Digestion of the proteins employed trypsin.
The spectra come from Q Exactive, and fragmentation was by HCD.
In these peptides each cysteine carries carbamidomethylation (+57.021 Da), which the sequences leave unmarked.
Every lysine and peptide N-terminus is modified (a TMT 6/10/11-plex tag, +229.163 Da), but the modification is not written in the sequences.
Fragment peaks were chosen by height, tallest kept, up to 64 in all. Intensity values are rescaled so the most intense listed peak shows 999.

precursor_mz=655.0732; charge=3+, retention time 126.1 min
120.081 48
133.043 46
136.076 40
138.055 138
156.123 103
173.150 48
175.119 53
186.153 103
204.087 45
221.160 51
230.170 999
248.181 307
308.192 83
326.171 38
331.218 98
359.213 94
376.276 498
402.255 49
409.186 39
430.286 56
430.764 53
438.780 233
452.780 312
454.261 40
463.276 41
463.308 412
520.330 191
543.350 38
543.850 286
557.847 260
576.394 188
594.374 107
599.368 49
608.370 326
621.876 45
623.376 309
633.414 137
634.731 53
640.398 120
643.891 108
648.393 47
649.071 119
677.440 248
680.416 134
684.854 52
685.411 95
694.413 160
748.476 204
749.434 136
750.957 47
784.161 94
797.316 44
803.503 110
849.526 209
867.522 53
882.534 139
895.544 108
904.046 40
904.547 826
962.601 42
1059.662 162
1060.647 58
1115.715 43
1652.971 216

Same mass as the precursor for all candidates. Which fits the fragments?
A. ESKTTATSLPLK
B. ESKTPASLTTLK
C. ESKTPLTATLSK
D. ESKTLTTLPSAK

Choose C, ESKTPLTATLSK. Tally of matched b and y ions: 7 for A, 8 for B, 18 for C and 7 for D.

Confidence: high
Peak labels:
ion	m/z
whole tag	230.170
b4	904.547
y1	376.276
y2	463.308
b7++	608.370
b4++	452.780
b6++	557.847
y4	677.440
y6	849.526
y5	748.476
y3	576.394
y8	1059.662
b9++	694.413
parent-H2O+++	649.071
b3	803.503
b8++	643.891
a1	331.218
b9-H2O++	685.411
b1	359.213
b3++	402.255
b7-H2O++	599.368
b10++	750.957
y7	962.601